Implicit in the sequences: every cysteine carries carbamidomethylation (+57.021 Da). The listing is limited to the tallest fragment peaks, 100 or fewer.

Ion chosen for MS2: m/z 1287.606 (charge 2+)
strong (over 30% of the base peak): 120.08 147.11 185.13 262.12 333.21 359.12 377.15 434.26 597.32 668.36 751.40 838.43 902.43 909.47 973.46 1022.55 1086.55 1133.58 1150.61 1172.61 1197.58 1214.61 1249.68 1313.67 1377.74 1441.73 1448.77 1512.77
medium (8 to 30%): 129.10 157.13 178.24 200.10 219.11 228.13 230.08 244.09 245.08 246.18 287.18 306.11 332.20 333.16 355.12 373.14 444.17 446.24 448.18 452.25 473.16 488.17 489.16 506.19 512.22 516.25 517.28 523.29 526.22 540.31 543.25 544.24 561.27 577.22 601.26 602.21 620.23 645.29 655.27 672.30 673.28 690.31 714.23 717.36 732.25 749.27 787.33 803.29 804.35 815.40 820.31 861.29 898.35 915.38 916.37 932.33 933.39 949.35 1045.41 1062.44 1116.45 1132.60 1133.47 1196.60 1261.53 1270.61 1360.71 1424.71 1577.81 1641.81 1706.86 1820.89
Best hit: LAFNDENEEAQVQLASM[+15.9949]AYTSVK
Posterior probability: 99%
Runners-up: none
Formula: C110H172N28O41S
Calculated mass: 2573.1955 Da
Intensity explained: 82%
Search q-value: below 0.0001
Order taken from the database: L1-A2
Ions assigned:
147.11,y1
246.18,y2
333.21,y3
434.26,y4
597.32,y5
668.36,y6
815.40,y7
902.43,y8
973.46,y9
1086.55,y10
1214.61,y11
1313.67,y12
1441.73,y13
1512.77,y14
1641.81,y15
185.13,b2
332.20,b3
446.24,b4
561.27,b5
690.31,b6
804.35,b7
933.39,b8
1062.44,b9
1133.47,b10
1261.53,b11
129.10,y1-H2O
751.40,y7-CH4SO
838.43,y8-CH4SO
909.47,y9-CH4SO
1022.55,y10-CH4SO
1150.61,y11-CH4SO
1196.60,y11-H2O
1197.58,y11-NH3
1249.68,y12-CH4SO
1377.74,y13-CH4SO
1424.71,y13-NH3
1448.77,y14-CH4SO
1577.81,y15-CH4SO
1706.86,y16-CH4SO
1820.89,y17-CH4SO
544.24,b5-NH3
672.30,b6-H2O
673.28,b6-NH3
787.33,b7-NH3
915.38,b8-H2O
916.37,b8-NH3
1045.41,b9-NH3
1116.45,b10-NH3
157.13,a2
200.10,internal AQ
219.11,internal AF
228.13,internal QV
230.08,internal ND
244.09,internal EN
245.08,internal DE
262.12,internal FN
306.11,internal ASM[+15.9949]
333.16,internal AFN
355.12,internal ENE-H2O
359.12,internal NDE
373.14,internal ENE
377.15,internal FND
444.17,internal NEEA
448.18,internal AFND
473.16,internal NDEN
506.19,internal FNDE
120.08,imm(F)

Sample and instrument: The sample under study is from Prevotella intermedia ATCC 25611 = DSM 20706. Digestion was done with trypsin. Analysis was carried out on Orbitrap Fusion Lumos.